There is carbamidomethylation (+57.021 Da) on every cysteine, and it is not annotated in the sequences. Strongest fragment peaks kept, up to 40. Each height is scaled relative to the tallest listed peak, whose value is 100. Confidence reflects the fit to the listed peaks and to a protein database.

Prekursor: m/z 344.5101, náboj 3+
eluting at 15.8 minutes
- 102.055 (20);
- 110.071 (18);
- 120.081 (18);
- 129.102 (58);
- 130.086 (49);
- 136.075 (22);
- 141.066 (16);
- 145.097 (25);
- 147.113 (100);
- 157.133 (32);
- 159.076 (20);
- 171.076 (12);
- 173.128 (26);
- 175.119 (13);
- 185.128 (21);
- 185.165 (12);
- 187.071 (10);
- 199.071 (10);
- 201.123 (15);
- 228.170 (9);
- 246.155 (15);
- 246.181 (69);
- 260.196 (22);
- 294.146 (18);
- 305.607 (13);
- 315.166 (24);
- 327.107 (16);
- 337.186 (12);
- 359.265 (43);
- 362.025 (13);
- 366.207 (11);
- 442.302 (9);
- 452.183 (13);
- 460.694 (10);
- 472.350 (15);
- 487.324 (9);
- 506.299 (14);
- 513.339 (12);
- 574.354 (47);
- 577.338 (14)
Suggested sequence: TAGEHFELK (favoured, 65%)
Measured neutral mass: 1030.508 Da
Labelled peaks: 102.055 Imm-E | 110.071 Imm-H | 120.081 Imm-F | 129.102 y1-H2O | 130.086 y1-NH3 | 145.097 a2 | 147.113 y1 | 260.196 y2 | 337.186 y5++

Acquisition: Source organism: Arabidopsis thaliana. Sample details: material: anthers; time: flower stage 12-15; genotype: wild type; extract: anti-GFP immunoprecipitation. Digestion: trypsin. Run on LTQ, fragmented with HCD.